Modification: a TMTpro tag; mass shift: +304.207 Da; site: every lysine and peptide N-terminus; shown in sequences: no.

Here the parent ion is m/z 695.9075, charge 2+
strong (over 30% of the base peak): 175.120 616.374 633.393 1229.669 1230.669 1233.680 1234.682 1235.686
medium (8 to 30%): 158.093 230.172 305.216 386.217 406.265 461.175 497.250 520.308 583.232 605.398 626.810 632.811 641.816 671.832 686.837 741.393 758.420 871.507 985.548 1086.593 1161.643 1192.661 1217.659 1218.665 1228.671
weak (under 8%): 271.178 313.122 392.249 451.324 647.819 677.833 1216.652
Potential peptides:
- TNLPSNTALR (confidence 0.90)
Modified residues: only the fixed ones; Share of listed intensity explained: 25%; Observed mass: 1389.800 Da
Fragment ions: 175.120 y1; 758.420 y7; 871.507 y8; 985.548 y9; 406.265 b1; 520.308 b2; 633.393 b3; 158.093 y1-NH3; 271.178 y2-NH3; 741.393 y7-NH3; 605.398 a3; 305.216 intact tag

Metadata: The sample was sourced from Mus musculus. Conditions of this sample: run type: fraction series; material: cerebellum; fraction: 64. Proteins were subjected to digestion with trypsin. The mass spectrometer used was Orbitrap Exploris 480, with HCD as the fragmentation method.